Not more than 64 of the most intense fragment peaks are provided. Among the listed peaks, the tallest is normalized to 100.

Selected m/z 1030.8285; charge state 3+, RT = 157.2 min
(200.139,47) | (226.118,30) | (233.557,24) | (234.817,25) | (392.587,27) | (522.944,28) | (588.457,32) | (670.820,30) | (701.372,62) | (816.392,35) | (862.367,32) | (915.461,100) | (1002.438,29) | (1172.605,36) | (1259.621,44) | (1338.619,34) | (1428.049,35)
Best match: NIFENHAAVM(+15.99)M(+15.99)LIDAESGSIVDANQAAAR, about even, 60%
Measured neutral mass: 3089.464 Da
Ions assigned:
(200.139,47) "a2+" | (226.118,30) "unknown" | (233.557,24) "unknown" | (234.817,25) "unknown" | (392.587,27) "unknown" | (522.944,28) "unknown" | (588.457,32) "unknown" | (670.820,30) "unknown" | (701.372,62) "y7+" | (816.392,35) "y8+" | (862.367,32) "unknown" | (915.461,100) "y9+" | (1002.438,29) "unknown" | (1172.605,36) "y12+" | (1259.621,44) "y13+" | (1338.619,34) "unknown" | (1428.049,35) "unknown"

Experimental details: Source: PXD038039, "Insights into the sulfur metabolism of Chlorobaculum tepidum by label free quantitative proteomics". Biological source: Chlorobaculum tepidum TLS. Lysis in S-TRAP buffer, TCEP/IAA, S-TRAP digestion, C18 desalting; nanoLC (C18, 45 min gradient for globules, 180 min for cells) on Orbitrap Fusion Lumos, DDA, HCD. Recorded for this sample: material: whole cell lysate; time: 40 hours post incubation. Cleaved with trypsin. Spectra were acquired by HCD fragmentation.